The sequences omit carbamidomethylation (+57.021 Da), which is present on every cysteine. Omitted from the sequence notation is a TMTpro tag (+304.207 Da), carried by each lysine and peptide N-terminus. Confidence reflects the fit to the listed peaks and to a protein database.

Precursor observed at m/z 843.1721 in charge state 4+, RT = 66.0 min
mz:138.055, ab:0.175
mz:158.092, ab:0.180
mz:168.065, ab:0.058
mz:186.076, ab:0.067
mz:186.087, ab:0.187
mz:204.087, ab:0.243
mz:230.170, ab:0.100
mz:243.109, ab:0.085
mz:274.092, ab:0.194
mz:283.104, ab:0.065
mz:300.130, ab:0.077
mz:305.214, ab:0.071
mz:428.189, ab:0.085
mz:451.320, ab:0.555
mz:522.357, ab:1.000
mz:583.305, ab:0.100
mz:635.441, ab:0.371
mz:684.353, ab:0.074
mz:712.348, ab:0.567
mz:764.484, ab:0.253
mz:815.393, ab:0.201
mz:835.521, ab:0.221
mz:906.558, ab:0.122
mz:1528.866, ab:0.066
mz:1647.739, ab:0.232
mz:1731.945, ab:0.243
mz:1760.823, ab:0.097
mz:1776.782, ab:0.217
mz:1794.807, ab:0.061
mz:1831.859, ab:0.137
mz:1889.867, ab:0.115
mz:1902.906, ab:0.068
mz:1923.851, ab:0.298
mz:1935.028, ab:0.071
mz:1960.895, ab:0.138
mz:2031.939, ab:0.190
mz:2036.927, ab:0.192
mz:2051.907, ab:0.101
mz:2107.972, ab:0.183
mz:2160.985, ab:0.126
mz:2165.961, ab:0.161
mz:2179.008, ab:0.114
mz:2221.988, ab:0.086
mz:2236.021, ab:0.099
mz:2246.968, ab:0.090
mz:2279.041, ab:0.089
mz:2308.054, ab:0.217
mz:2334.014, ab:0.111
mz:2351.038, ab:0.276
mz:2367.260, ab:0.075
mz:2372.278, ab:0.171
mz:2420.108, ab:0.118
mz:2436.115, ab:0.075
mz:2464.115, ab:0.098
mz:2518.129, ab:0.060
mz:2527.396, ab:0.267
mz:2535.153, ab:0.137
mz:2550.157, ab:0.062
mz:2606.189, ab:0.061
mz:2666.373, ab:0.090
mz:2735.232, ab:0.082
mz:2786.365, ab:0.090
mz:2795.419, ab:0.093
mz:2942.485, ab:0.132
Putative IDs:
* NANQFEGNDRYEGYCVELAAEIAK 90%
PTMs: only the fixed ones | Formula: C134[13C]14H227N35[15N]4O48S | Theoretical neutral mass: 3368.6593 Da | Error: +0.0 ppm | Explained intensity: 34% | Species: Rattus norvegicus | Observed mass: 3368.659 Da | Residues whose order the peaks leave open: N1-V16
Fragment assignments:
- y2+, 522.36
- y1+, 451.32
- y3+, 635.44
- b17+, 2351.04
- y4+, 764.48
- y5+, 835.52
- b19+, 2535.15
- y6+, 906.56
- b17-NH3+, 2334.01
- b18+, 2464.12
- b16+, 2221.99
- b21+, 2735.23
- a18+, 2436.12
- tag ion, 305.21
- b20+, 2606.19
- b19-NH3+, 2518.13

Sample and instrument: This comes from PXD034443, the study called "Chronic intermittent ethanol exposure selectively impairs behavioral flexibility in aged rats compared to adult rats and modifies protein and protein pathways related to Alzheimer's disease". This sample is of Rattus norvegicus origin. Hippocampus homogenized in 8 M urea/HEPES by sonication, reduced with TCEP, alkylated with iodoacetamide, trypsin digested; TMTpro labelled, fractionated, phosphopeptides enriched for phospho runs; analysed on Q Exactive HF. The sample: material: hippocampus; time: young adult (8 weeks old at start); tmt mix: ethanol gavage and water gavage rats; fraction: 20. Digestion of the proteins employed trypsin. The mass spectrometer used for acquisition was Q Exactive HF.